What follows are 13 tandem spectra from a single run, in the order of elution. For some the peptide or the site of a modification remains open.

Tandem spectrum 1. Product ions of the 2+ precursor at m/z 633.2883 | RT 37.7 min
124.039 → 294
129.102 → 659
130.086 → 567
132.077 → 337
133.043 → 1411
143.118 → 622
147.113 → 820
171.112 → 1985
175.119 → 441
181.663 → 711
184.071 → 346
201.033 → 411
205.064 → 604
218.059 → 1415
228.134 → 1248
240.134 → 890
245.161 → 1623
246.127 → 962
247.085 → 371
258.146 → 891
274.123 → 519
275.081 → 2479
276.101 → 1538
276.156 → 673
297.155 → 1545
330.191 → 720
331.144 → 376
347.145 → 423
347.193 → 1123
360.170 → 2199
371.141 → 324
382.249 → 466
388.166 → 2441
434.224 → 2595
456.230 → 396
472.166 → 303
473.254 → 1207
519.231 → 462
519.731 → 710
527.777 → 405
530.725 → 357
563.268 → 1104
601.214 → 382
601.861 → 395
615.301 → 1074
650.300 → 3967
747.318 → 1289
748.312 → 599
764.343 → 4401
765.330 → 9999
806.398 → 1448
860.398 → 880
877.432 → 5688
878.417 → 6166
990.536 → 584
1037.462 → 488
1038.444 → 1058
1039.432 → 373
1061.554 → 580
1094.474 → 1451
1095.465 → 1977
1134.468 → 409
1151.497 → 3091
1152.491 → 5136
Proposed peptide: LGGC[Carbamidomethyl]LN[Deamidated]SESAEK (confidence 98%)
Chemical formula: C50H84N14O22S
Precursor error: +1.2 ppm
Neutral mass: 1264.562 Da
Fragment assignments: 129.10 [y1-H2O+], 130.09 [y1-NH3+], 133.04 [immonium C(cam)], 143.12 [a2+], 147.11 [y1+], 171.11 [b2+], 218.06 [internal-GC[Carbamidomethyl]], 228.13 [b3+], 246.13 [internal-C[Carbamidomethyl]L-CO], 258.15 [y2-H2O+], 274.12 [internal-C[Carbamidomethyl]L], 275.08 [internal-GGC[Carbamidomethyl]], 276.16 [y2+], 331.14 [internal-GC[Carbamidomethyl]L], 347.19 [y3+], 360.17 [a4+], 388.17 [b4+], 434.22 [y4+], 519.73 [y9++], 563.27 [y5+], 650.30 [y6+], 747.32 [y7-H2O+], 748.31 [y7-NH3+], 765.33 [y7+], 860.40 [y8-H2O+], 878.42 [y8+], 1038.44 [y9+], 1095.47 [y10+], 1134.47 [y11-H2O+], 1152.49 [y11+]

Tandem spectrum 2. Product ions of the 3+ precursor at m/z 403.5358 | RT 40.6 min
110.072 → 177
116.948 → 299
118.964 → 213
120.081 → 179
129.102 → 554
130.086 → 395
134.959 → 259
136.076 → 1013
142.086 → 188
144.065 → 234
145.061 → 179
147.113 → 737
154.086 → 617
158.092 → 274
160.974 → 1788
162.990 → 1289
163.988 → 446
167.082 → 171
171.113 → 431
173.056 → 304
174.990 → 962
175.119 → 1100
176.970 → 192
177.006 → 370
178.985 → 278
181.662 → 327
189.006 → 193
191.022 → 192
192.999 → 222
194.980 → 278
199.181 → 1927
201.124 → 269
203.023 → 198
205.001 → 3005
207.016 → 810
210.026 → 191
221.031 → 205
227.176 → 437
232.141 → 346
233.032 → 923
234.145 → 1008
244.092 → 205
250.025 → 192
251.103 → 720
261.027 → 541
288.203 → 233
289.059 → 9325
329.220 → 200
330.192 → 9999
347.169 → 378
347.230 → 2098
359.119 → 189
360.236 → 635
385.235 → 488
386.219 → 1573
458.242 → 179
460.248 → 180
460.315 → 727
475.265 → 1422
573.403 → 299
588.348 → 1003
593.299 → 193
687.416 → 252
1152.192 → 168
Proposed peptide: DGADYVIN[Deamidated]GRK (confidence 90%)
Chemical formula: C51H81N15O19
Precursor error: +1.9 ppm
Neutral mass: 1207.586 Da
Fragment assignments: 129.10 [y1-H2O+], 130.09 [y1-NH3+], 136.08 [immonium Y], 145.06 [a2+], 147.11 [y1+], 173.06 [b2+], 244.09 [b3+], 359.12 [b4+], 360.24 [y3+], 458.24 [y4-NH3+], 475.27 [y4+], 588.35 [y5+], 687.42 [y6+]

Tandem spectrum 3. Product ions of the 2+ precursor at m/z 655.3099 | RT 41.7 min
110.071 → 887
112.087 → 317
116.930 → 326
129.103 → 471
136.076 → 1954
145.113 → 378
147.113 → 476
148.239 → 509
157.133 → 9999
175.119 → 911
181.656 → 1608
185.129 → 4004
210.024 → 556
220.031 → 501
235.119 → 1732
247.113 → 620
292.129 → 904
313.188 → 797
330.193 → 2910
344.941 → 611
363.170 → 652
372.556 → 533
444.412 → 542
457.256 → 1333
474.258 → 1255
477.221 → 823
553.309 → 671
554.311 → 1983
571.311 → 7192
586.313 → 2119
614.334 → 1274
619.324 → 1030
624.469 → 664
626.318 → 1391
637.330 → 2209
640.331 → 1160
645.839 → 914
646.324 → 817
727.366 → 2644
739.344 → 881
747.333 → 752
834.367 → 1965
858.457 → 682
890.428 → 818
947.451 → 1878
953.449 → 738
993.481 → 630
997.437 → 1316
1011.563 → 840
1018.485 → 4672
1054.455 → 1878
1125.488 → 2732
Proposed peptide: AIAGYSC[Carbamidomethyl]P[Oxidation]PETK (confidence 45%)
Neutral mass: 1308.605 Da
Fragment assignments: 129.10 [y1-H2O+], 136.08 [immonium Y], 147.11 [y1+], 157.13 [a2+], 185.13 [b2+], 292.13 [internal-AGY], 313.19 [b4+], 474.26 [y4+], 747.33 [y6+], 834.37 [y7+], 997.44 [y8+], 1054.46 [y9+], 1125.49 [y10+]

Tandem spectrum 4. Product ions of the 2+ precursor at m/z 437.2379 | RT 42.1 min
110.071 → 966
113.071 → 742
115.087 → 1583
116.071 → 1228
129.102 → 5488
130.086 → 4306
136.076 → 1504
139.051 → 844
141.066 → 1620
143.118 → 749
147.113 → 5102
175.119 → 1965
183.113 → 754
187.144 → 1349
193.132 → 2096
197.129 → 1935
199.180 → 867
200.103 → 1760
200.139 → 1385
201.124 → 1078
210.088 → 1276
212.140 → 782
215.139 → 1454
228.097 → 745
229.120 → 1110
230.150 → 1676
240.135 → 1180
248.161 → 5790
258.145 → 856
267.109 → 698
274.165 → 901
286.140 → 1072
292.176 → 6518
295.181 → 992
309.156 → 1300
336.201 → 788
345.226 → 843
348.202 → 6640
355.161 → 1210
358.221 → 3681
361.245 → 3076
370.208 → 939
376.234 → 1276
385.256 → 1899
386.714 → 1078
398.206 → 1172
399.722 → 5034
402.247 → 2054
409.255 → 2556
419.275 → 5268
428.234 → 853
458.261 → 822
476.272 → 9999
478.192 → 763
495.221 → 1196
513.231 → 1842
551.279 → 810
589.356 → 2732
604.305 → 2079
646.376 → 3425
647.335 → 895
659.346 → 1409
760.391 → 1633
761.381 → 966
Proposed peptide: GT[Dehydrated]SGIDLTK (confidence 85%)
Chemical formula: C37H64N10O14
Precursor error: +1.0 ppm
Neutral mass: 872.461 Da
Fragment assignments: 113.07 [a2+], 129.10 [y1-H2O+], 130.09 [y1-NH3+], 141.07 [b2+], 147.11 [y1+], 187.14 [internal-LT-CO], 197.13 [internal-LT-H2O], 200.10 [a3+], 201.12 [internal-ID-CO], 210.09 [b3-H2O+], 215.14 [internal-LT], 228.10 [b3+], 229.12 [internal-ID], 230.15 [y2-H2O+], 240.14 [internal-SGI-H2O], 248.16 [y2+], 258.15 [internal-SGI], 267.11 [b4-H2O+], 286.14 [internal-GID], 295.18 [y5++], 361.25 [y3+], 370.21 [a5+], 398.21 [b5+], 399.72 [y8-H2O++], 428.23 [p-H2O++], 458.26 [y4-H2O+], 476.27 [y4+], 495.22 [b6-H2O+], 513.23 [b6+], 589.36 [y5+], 646.38 [y6+]

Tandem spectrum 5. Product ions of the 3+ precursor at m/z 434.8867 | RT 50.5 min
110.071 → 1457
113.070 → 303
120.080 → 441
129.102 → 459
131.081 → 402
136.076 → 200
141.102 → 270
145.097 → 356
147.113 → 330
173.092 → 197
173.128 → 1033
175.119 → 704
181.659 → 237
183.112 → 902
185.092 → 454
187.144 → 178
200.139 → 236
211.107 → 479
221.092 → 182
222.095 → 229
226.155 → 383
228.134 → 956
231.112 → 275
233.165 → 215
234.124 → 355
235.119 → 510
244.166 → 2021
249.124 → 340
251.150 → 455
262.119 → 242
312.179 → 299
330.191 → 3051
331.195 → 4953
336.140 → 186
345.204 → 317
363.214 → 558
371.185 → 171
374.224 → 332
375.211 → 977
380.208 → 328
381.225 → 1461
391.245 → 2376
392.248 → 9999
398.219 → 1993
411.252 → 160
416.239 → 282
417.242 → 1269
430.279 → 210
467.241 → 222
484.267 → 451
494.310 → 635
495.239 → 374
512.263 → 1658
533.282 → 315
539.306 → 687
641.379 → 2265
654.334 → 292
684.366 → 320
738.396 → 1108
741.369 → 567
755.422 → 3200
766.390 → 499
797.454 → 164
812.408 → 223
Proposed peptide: EFLTASN[Deamidated]GAVHR (confidence 75%)
Neutral mass: 1301.638 Da
Fragment assignments: 110.07 [immonium H], 120.08 [immonium F], 175.12 [y1+], 249.12 [a2+], 312.18 [y2+], 371.19 [y7++], 411.25 [y3+], 539.31 [y5+], 654.33 [y6+], 741.37 [y7+], 812.41 [y8+]

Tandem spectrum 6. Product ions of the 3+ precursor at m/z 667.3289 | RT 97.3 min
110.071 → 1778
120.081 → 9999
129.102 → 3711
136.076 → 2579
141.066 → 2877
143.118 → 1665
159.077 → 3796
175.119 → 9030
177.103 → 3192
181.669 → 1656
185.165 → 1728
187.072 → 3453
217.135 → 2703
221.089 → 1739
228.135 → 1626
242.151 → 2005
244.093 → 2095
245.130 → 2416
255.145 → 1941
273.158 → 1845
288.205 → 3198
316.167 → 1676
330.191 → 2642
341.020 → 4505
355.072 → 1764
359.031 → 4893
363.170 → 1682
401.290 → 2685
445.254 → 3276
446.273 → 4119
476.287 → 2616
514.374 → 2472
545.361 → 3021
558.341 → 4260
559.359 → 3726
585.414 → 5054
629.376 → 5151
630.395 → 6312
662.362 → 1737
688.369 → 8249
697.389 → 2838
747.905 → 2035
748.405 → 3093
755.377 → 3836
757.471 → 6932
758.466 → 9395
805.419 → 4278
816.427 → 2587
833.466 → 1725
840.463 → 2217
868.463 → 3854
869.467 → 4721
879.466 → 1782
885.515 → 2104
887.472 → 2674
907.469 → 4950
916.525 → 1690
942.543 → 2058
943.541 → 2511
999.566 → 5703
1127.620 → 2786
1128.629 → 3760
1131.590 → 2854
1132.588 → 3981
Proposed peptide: GEGFDTAVIGDGTQALTAVR + a sodium ion in place of a proton (+21.982 Da) (site open) (confidence 90%)
Neutral mass: 1998.965 Da
Fragment assignments: 120.08 [immonium F], 159.08 [a2+], 175.12 [y1+], 187.07 [b2+], 244.09 [b3+], 446.27 [y4+], 559.36 [y5+], 630.40 [y6+], 688.37 [y14-H2O++], 747.91 [y15++], 748.41 [y15++ isotope], 805.42 [y16++], 907.47 [y18++], 916.53 [y9+]

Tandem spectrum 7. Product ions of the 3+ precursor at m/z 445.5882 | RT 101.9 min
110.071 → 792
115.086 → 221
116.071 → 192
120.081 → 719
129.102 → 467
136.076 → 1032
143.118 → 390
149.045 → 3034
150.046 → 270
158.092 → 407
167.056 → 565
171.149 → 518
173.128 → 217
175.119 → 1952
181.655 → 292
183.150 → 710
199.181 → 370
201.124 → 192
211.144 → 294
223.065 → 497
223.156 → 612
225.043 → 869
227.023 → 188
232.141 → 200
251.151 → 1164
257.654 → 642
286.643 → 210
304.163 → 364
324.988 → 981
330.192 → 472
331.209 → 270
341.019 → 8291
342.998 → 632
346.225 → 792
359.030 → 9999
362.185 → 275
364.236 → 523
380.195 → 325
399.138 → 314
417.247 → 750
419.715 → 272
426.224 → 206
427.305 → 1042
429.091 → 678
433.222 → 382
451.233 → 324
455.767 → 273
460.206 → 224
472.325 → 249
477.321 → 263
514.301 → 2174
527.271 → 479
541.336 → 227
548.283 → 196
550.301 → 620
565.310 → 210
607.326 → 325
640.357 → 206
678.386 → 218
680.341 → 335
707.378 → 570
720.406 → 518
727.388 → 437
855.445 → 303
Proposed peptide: KIADILDQVYR at M+1 (confidence 65%)
Neutral mass: 1333.743 Da (M+1 peak)
Fragment assignments: 136.08 [immonium Y], 158.09 [y1-NH3+], 175.12 [y1+], 541.34 [b5+], 548.28 [y4-NH3+], 565.31 [y4+], 680.34 [y5+]

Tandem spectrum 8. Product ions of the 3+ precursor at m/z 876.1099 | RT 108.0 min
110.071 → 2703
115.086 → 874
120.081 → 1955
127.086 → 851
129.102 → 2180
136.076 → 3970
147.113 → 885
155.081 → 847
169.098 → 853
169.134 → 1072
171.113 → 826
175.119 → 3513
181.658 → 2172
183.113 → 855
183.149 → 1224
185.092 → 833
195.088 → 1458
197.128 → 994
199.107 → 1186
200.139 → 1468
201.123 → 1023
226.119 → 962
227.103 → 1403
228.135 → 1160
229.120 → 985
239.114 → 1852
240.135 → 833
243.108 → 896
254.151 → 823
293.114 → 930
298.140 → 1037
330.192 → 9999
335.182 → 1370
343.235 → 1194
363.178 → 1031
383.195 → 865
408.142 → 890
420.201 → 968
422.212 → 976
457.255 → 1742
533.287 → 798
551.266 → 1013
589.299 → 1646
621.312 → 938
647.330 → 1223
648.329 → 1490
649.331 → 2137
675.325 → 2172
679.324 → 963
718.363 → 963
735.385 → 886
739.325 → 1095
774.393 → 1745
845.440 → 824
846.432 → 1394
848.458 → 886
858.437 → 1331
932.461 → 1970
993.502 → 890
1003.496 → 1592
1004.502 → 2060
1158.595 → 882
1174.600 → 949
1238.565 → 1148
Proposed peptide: HTPGVEITTGPLGQGLASAVGMAM[Oxidation]ASR at M+1 (confidence 55%); HTPGVEITTGPLGQGLASAVGM[Oxidation]AMASR at M+1 (confidence 5%)
Localization is not certain.
Neutral mass: 2625.308 Da (M+1 peak)
Fragment assignments, taking the likeliest candidate: 110.07 [immonium H], 175.12 [y1+], 239.11 [b2+], 551.27 [y5+], 675.33 [y7-CH4SO+], 739.33 [y7+], 774.39 [y8-CH4SO+], 932.46 [y10-CH4SO+], 993.50 [b10+], 1003.50 [y11-CH4SO+], 1004.50 [y11-CH4SO+ isotope]

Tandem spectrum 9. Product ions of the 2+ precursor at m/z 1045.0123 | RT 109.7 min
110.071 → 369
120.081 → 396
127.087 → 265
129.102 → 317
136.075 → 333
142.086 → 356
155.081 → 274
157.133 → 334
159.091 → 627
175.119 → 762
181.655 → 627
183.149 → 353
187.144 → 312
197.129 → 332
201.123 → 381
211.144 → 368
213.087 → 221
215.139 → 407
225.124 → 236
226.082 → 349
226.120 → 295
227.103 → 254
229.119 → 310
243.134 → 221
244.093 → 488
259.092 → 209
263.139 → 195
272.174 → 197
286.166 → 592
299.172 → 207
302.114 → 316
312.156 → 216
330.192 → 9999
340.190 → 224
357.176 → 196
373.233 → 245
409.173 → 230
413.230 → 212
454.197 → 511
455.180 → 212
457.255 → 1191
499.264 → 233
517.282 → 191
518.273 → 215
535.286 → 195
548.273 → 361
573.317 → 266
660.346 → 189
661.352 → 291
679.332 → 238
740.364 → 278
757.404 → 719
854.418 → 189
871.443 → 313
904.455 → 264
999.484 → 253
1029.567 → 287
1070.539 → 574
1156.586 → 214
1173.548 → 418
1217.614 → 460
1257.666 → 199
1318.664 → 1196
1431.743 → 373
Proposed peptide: QDIDWITFAQNPSGPRPF (confidence 99%)
Chemical formula: C96H137N25O28
Precursor error: +1.7 ppm
Neutral mass: 2088.010 Da
Fragment assignments: 120.08 [immonium F], 159.09 [immonium W], 226.08 [b2-H2O+], 244.09 [b2+], 263.14 [y2+], 357.18 [b3+], 454.20 [b4-H2O+], 455.18 [b4-NH3+], 499.26 [y4-NH3+], 573.32 [y5+], 660.35 [y6+], 740.36 [y7-NH3+], 757.40 [y7+], 854.42 [b7-H2O+], 871.44 [y8+], 1070.54 [y10+], 1217.61 [y11+], 1318.66 [y12+], 1431.74 [y13+]

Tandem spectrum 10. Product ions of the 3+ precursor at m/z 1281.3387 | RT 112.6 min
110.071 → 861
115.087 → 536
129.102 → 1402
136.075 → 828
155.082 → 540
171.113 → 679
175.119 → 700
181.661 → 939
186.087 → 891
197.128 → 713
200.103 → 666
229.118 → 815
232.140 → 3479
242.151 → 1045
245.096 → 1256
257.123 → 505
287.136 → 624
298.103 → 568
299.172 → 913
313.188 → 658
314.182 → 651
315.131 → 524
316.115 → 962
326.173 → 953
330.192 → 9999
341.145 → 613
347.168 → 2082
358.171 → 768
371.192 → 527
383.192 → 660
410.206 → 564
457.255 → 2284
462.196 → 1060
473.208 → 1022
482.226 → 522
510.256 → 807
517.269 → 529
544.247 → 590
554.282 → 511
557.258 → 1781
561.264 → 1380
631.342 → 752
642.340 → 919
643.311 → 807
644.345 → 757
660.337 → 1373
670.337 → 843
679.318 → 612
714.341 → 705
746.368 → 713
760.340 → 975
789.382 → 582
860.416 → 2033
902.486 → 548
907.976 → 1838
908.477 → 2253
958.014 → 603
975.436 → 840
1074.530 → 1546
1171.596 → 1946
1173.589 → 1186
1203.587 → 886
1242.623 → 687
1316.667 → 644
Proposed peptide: GVQPM[Oxidation]LDAVVDYLPSPLDVPPAIGHAPAKEDEEVVR at M+2 (confidence 35%); GVQ[Deamidated]PM[Oxidation]LDAVVDYLPSPLDVPPAIGHAPAKEDEEVVR at M+1 (confidence 25%)
Deamidation and a 13C precursor both add about 1 Da.
Neutral mass: 3840.994 Da (M+2 peak)
Fragment assignments, taking the likeliest candidate: 110.07 [immonium H], 129.10 [a2+], 136.08 [immonium Y], 175.12 [y1+], 631.34 [y5+], 746.37 [y6+], 907.98 [y17++], 908.48 [y17++ isotope], 1074.53 [y9+], 1171.60 [y10+], 1242.62 [y11+]

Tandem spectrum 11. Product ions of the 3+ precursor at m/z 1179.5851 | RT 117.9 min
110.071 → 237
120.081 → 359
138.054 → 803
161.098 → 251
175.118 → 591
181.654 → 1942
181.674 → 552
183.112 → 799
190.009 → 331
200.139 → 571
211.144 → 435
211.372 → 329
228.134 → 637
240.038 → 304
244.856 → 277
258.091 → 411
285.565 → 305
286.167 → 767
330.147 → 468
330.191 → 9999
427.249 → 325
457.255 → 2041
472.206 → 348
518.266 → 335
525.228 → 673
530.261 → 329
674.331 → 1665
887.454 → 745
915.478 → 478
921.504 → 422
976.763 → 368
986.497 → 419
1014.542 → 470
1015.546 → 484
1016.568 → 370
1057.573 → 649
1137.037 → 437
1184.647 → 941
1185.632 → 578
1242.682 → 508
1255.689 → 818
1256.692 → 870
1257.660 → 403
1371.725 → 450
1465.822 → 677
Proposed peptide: QVEN[Deamidated]AAEIAMEHSLGLTC[Carbamidomethyl]DPIAGLVQIPC[Carbamidomethyl]IER at M+1 (confidence 50%); QVENAAEIAMEHSLGLTC[Carbamidomethyl]DPIAGLVQIPC[Carbamidomethyl]IER at M+2 (confidence 35%)
Deamidation and a 13C precursor both add about 1 Da.
Neutral mass: 3535.733 Da (M+1 peak)
Fragment assignments, taking the likeliest candidate: 110.07 [immonium H], 175.12 [y1+], 200.14 [a2+], 228.13 [b2+], 472.21 [b4+], 525.23 [b5-H2O+], 674.33 [y5+], 915.48 [y7+], 1014.54 [y8+], 1015.55 [y8+ isotope], 1184.65 [y10+], 1255.69 [y11+], 1256.69 [y11+ isotope], 1465.82 [y13+]

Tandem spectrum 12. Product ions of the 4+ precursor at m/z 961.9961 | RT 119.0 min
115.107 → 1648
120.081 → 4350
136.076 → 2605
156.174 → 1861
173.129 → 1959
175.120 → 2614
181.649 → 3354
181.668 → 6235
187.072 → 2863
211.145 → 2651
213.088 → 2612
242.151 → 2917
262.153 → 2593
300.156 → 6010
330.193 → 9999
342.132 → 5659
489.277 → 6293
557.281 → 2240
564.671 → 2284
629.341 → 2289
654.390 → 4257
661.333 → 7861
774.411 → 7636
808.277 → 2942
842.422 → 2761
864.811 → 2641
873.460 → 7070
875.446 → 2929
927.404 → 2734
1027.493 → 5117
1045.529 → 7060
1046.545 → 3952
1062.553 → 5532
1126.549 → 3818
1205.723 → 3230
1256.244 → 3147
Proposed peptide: KAAALAQPVILEPIMAVEVTTPEDYM[Oxidation]GDVIGDLNSR at M+2 (confidence 35%); KAAALAQPVILEPIM[Oxidation]AVEVTTPEDYMGDVIGDLNSR at M+2 (confidence 25%)
Localization is not certain.
Neutral mass: 3843.955 Da (M+2 peak)
Fragment assignments, taking the likeliest candidate: 136.08 [immonium Y], 175.12 [y1+], 262.15 [y2+], 300.16 [internal-AVE], 342.13 [internal-PED], 489.28 [y4+], 654.39 [b7+], 661.33 [y6+], 774.41 [y7+], 1045.53 [y10+], 1205.72 [b12+]

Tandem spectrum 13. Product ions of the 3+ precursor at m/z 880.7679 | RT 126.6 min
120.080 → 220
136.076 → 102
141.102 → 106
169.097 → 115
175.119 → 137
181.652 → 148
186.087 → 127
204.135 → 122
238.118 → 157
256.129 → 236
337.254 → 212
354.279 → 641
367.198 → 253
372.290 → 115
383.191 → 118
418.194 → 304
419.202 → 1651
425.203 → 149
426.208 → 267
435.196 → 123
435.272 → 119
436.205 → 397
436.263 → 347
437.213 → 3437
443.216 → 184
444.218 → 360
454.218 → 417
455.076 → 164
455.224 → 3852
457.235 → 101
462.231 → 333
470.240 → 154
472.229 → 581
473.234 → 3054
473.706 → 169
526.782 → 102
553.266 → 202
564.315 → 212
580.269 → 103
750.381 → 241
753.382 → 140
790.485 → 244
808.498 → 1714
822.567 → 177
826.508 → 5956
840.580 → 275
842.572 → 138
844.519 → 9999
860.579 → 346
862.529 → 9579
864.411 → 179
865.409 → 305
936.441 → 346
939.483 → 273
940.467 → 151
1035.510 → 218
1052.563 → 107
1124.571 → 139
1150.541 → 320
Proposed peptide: AQTAAFVESALDATLDVADADELFR at M+1 (confidence 90%)
Chemical formula: C115H179N29O42
Neutral mass: 2639.282 Da (M+1 peak)
Fragment assignments: 120.08 [immonium F], 175.12 [y1+], 435.27 [y3+], 564.32 [y4+], 750.38 [y6+], 865.41 [y7+], 936.44 [y8+], 1035.51 [y9+], 1150.54 [y10+]

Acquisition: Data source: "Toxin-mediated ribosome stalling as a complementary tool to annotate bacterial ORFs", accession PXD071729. The sample is from Mycobacterium tuberculosis H37Rv. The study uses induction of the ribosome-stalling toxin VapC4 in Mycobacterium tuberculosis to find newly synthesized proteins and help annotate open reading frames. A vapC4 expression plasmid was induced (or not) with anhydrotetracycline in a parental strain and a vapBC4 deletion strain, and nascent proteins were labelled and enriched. Digestion was done with trypsin. Instrument = Orbitrap Eclipse.